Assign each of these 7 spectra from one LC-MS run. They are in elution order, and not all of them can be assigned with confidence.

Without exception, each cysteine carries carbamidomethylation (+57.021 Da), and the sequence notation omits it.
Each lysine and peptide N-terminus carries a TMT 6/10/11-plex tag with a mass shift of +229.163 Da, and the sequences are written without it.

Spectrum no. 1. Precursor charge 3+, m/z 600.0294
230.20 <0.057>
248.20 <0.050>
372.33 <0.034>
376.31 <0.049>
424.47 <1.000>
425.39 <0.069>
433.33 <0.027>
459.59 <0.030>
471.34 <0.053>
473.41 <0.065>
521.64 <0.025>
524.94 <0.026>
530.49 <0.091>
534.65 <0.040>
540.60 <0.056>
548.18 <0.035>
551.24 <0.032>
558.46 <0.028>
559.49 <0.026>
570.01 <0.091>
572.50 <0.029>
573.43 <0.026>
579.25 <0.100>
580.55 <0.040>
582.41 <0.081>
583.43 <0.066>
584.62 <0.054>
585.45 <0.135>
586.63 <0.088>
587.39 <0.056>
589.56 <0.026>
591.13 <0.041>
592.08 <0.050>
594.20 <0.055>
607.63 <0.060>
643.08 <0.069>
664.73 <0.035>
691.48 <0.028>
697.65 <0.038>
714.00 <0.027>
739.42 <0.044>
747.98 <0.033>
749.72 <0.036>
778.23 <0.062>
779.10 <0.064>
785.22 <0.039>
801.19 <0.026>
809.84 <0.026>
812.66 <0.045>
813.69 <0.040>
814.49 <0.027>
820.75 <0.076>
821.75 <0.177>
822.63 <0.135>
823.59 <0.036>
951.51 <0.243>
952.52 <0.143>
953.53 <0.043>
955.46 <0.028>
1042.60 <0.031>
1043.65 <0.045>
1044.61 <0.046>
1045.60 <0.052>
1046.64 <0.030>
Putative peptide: AAVNPGPDGKGK (high)
Ions assigned: {"b2": 372.33, "y1": 376.31, "y4 2+": 424.47, "y2": 433.33, "b3": 471.34, "y6 2+": 530.49, "b4": 585.45, "y10 2+": 714.00, "b6": 739.42, "b8": 951.51, "b8 13C": 952.52}

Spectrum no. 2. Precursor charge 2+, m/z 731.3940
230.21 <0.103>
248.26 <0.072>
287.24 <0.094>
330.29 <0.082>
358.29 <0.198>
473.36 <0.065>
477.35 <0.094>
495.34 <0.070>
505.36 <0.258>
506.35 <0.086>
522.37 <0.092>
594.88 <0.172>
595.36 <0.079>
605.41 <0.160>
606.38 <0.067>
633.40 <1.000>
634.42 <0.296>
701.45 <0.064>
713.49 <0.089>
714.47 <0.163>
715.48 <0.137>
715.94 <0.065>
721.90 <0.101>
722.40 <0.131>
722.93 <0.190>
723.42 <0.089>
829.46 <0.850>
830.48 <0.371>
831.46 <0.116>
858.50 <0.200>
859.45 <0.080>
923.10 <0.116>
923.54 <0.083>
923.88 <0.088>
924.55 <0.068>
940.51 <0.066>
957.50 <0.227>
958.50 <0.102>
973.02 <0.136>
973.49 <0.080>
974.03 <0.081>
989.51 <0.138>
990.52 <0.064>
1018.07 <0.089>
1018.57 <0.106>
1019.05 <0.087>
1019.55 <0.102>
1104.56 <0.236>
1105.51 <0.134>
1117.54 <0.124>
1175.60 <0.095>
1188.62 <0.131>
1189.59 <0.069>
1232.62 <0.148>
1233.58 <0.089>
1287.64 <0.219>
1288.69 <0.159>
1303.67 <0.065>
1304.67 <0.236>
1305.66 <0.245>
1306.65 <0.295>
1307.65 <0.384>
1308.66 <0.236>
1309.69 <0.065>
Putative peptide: GAFQPQMQAVR (high)
Ions assigned: {"b1": 287.24, "a2": 330.29, "b2": 358.29, "y4": 473.36, "a3": 477.35, "b3": 505.36, "b3 13C": 506.35, "a4": 605.41, "b4": 633.40, "b4 13C": 634.42, "b5-NH3": 713.49, "prec-H2O 2+": 722.40, "y7": 829.46, "y7 13C": 830.48, "b6": 858.50, "b6 13C": 859.45, "y8-NH3": 940.51, "y8": 957.50, "y8 13C": 958.50, "b7": 989.51, "b7 13C": 990.52, "y9": 1104.56, "y9 13C": 1105.51, "b8": 1117.54, "y10": 1175.60, "b9": 1188.62, "b9 13C": 1189.59, "b10": 1287.64, "b10 13C": 1288.69}

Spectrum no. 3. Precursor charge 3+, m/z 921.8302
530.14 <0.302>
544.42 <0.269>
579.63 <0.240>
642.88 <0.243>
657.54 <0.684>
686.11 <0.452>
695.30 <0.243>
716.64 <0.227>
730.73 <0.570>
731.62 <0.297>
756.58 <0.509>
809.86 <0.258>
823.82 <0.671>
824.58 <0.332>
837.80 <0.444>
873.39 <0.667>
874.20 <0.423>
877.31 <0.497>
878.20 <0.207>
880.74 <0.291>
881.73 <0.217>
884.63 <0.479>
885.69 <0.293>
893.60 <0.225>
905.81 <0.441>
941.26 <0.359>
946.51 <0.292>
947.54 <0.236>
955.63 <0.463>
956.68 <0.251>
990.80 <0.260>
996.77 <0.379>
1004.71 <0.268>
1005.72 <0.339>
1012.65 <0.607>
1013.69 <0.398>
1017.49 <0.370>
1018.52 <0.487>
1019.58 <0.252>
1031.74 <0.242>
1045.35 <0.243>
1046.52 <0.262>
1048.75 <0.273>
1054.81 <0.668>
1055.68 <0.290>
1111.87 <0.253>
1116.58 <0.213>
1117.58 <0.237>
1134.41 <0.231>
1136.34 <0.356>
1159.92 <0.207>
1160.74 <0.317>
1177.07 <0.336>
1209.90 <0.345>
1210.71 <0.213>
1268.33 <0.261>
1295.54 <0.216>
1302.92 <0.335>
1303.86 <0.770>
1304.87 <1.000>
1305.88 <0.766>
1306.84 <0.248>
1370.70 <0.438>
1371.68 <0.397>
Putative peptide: DVGSLKVSSGAWVAYQYPGYR isolated at M+2 (low) or DVGSLKVSSGAWVAYQ[+0.9840]YPGYR isolated at M+1 (very low)
Deamidation and a 13C precursor both add about 1 Da.
Ions assigned (top candidate): {"b6 2+": 530.14, "b7 2+": 579.63, "b10 2+": 695.30, "b11 2+": 730.73, "b12 2+": 823.82, "b13 2+": 873.39, "y7": 946.51, "y8": 1017.49, "y9": 1116.58, "y19 2+": 1159.92}

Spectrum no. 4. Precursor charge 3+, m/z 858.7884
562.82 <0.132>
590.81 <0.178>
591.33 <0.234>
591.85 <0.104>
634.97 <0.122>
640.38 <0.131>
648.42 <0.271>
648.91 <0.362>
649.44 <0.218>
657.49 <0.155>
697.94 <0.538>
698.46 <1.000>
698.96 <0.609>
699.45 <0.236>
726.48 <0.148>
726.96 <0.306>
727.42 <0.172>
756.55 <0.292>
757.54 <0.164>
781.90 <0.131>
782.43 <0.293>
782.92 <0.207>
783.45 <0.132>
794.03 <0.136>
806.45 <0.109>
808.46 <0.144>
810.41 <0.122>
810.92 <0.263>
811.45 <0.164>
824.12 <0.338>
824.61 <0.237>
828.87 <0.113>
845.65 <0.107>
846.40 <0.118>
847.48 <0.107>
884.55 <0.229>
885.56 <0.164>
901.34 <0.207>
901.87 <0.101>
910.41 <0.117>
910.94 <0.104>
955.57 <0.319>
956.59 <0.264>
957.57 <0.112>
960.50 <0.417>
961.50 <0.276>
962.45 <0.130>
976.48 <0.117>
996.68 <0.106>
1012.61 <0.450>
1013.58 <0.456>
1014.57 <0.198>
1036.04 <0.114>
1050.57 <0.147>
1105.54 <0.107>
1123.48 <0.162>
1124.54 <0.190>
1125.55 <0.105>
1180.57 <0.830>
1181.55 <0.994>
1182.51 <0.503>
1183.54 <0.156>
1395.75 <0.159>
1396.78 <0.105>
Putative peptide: AGSVLVQAGPWVGYE[-18.0106]QANCK (very low)
Ions assigned: {"y8 2+": 590.81, "b11 2+": 648.42, "b5": 657.49, "b12 2+": 697.94, "b13 2+": 726.48, "b6": 756.55, "b6 13C": 757.54, "y11 2+": 781.90, "y12 2+": 810.41, "y13 2+": 846.40, "b7": 884.55, "b7 13C": 885.56, "y14 2+": 910.41, "b8": 955.57, "y6": 960.50, "y6 13C": 961.50, "b9": 1012.61, "y7-H2O": 1105.54, "y7": 1123.48, "y8": 1180.57}

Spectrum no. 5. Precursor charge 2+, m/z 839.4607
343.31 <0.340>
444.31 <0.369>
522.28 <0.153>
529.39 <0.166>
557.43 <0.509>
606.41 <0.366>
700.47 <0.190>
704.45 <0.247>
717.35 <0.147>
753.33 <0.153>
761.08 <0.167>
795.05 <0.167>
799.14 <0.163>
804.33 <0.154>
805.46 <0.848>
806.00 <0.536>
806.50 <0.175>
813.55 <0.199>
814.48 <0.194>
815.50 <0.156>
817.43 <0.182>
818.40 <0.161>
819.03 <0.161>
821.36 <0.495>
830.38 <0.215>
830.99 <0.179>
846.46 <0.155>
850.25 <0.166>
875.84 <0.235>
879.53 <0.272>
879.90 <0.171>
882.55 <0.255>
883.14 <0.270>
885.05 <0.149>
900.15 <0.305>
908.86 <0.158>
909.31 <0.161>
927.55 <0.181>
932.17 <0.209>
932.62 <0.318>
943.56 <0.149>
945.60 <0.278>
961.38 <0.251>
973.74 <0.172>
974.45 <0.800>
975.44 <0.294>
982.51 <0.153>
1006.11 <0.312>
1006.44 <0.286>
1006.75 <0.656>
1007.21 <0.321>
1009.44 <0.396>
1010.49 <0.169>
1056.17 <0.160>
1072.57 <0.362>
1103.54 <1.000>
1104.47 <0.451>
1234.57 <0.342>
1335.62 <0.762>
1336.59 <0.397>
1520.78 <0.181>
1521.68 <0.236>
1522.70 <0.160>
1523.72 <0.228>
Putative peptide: LTIFE[-18.0106]QENFLGR (fairly high)
Ions assigned: {"b1": 343.31, "b2": 444.31, "a3": 529.39, "b3": 557.43, "y5": 606.41, "b4": 704.45, "y6-H2O": 717.35, "b5": 815.50, "prec-H2O 2+": 830.38, "b6": 943.56, "y8": 974.45, "y8 13C": 975.44, "b7": 1072.57, "y10": 1234.57, "y11": 1335.62, "y11 13C": 1336.59}

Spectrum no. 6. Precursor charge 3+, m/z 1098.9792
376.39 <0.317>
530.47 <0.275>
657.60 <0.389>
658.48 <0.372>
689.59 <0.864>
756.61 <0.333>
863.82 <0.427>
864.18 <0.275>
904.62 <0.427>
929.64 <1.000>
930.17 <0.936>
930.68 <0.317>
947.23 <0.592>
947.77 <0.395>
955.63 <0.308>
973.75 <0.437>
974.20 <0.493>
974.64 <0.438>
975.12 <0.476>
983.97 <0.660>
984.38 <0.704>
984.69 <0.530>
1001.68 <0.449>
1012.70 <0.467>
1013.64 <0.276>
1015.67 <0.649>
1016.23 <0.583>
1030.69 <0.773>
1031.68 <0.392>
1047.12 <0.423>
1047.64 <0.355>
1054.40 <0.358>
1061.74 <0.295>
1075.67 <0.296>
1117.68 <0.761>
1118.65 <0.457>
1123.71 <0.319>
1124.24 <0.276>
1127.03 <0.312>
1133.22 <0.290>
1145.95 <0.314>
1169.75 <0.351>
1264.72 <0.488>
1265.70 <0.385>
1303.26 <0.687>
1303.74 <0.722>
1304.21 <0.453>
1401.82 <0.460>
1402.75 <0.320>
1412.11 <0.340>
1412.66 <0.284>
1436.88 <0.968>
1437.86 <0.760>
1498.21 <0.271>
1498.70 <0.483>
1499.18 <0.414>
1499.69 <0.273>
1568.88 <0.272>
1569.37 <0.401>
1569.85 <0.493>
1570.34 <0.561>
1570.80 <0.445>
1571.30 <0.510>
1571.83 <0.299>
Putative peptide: DKFVIFLDVKHFSPEDLTVK isolated at M+1 (fairly high)
Ions assigned: {"y1": 376.39, "y4": 689.59, "y12 2+": 929.64, "b10 2+": 947.23, "y19 3+": 983.97, "b11 2+": 1015.67, "y7": 1030.69, "y7 13C": 1031.68, "b5": 1061.74, "y8": 1117.68, "y8 13C": 1118.65, "y9": 1264.72, "y9 13C": 1265.70, "b16 2+": 1303.26, "y10": 1401.82, "y10 13C": 1402.75, "b8": 1436.88, "b8 13C": 1437.86}

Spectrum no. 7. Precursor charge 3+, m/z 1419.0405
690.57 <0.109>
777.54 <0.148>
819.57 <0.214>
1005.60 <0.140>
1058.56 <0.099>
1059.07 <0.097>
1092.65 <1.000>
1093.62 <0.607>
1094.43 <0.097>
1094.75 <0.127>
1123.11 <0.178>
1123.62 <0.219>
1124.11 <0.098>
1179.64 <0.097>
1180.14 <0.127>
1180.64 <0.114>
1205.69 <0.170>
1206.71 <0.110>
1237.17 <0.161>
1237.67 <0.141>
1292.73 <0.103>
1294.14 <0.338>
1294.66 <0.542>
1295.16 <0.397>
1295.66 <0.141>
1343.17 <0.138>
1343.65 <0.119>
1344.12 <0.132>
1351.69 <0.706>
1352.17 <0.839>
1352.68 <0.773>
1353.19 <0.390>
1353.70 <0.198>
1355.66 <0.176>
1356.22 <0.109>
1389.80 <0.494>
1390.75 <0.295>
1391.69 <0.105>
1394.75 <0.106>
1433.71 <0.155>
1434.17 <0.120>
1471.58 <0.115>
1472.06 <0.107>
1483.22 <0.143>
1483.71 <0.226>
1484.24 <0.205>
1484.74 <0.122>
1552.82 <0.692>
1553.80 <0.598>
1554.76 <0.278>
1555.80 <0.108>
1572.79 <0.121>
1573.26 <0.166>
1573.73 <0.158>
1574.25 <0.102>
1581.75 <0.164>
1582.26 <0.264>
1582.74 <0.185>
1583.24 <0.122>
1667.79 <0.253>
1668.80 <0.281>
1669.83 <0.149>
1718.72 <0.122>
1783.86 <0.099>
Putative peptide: VTLFEGENFQGCKFELNDDYPSLPSMGWASK isolated at M+1 (very low) or VTLFEGENFQGCKFELN[+0.9840]DDYPSLPSMGWASK (very low) or VTLFEGENFQ[+0.9840]GCKFELNDDYPSLPSMGWASK (very low) or VTLFEGEN[+0.9840]FQGCKFELNDDYPSLPSMGWASK (very low)
Ions assigned (top candidate): {"b4": 690.57, "y5": 777.54, "b5": 819.57, "b7 or y16 2+": 1005.60, "b14 2+": 1058.56, "y8": 1092.65, "y8 13C": 1093.62, "b15 2+": 1123.11, "b16 2+": 1179.64, "y9": 1205.69, "y9 13C": 1206.71, "y10": 1292.73, "b18 2+": 1294.14, "b19 2+": 1351.69, "y11": 1389.80, "y11 13C": 1390.75, "b10": 1394.75, "y12": 1552.82, "y12 13C": 1553.80, "b23-H2O 2+": 1572.79, "b23 2+": 1581.75, "y13": 1667.79, "y13 13C": 1668.80, "y26 2+": 1718.72}

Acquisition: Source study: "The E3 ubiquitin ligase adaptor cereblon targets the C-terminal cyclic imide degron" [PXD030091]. The study covers Homo sapiens and Bos taurus. The study maps C-terminal cyclic imide post-translational modifications in proteins and tests whether the E3 ligase adaptor cereblon recognises them as degrons. Proteomes of tissues (red blood cells, bovine lens) and human cell lines were profiled by TMT-labelled quantitative proteomics to see how cereblon regulates these modifications globally. The sample: material: eye lens; extract: tryptic peptides, high-pH reversed-phase fraction; fraction: 4. Digestion protease: trypsin. Mass spectrometer Orbitrap Fusion Lumos, fragmentation CID. MS2 resolution: low (0.5 m/z tolerance).